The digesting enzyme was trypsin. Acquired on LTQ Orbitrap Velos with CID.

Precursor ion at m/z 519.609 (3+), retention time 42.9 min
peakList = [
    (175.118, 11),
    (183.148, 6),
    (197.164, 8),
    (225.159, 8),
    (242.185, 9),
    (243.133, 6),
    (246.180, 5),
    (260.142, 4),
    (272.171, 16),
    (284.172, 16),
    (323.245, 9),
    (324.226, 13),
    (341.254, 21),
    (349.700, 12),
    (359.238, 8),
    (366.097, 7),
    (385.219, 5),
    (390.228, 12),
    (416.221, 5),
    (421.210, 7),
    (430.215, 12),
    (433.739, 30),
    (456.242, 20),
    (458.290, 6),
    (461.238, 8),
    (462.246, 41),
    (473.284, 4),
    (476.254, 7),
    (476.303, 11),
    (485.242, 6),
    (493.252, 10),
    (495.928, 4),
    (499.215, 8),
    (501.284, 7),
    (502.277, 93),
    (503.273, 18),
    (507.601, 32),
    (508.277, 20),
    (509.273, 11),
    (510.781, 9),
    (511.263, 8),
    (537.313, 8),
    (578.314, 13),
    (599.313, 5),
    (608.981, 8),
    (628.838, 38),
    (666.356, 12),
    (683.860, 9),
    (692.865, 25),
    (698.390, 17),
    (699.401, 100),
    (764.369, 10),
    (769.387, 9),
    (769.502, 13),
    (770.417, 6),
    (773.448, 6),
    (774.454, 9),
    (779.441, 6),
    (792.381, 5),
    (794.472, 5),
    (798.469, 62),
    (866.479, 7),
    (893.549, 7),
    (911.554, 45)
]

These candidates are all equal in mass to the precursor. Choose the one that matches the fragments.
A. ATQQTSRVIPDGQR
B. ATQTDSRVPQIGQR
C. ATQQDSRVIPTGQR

B = ATQTDSRVPQIGQR. Matched b and y fragment ions: 4 for A, 9 for B and 5 for C.

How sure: 99%
Ions assigned: 175.12 (y1), 473.28 (y4), 698.39 (y6), 349.70 (y6++), 578.31 (y10++), 628.84 (y11++), 692.87 (y12++), 462.25 (y12+++), 495.93 (y13+++), 430.22 (b8++), 599.31 (b11++), 683.86 (y12-H2O++), 499.22 (b5-H2O), 421.21 (b8-H2O++)